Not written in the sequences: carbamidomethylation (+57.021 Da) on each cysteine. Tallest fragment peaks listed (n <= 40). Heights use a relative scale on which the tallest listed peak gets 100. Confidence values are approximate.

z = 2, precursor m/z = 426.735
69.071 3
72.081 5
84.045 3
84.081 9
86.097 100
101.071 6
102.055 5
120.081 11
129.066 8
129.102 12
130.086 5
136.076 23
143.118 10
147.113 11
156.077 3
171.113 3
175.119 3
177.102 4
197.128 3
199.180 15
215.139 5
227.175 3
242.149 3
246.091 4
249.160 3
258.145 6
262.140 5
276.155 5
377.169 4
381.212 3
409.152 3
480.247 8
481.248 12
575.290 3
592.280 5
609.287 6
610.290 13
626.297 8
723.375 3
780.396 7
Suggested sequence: LIMNYAK (75%) or anything else (25%)
Fragment matches: imm. K-NH3 at 84.081 | imm. L/I at 86.097 | y1-H2O at 129.102 | y1-NH3 at 130.086 | imm. Y at 136.076 | y1 at 147.113 | a2 at 199.180 | b2 at 227.175 | int. MN at 246.091 | y3 at 381.212 | int. MNY at 409.152 | y5 at 626.297

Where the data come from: Taxonomy: Segatella baroniae B14. Experimental condition: strain: B14; material: cells; medium: M2-B. Digestion enzyme: trypsin. The instrument was Q Exactive HF, and the fragmentation method was HCD.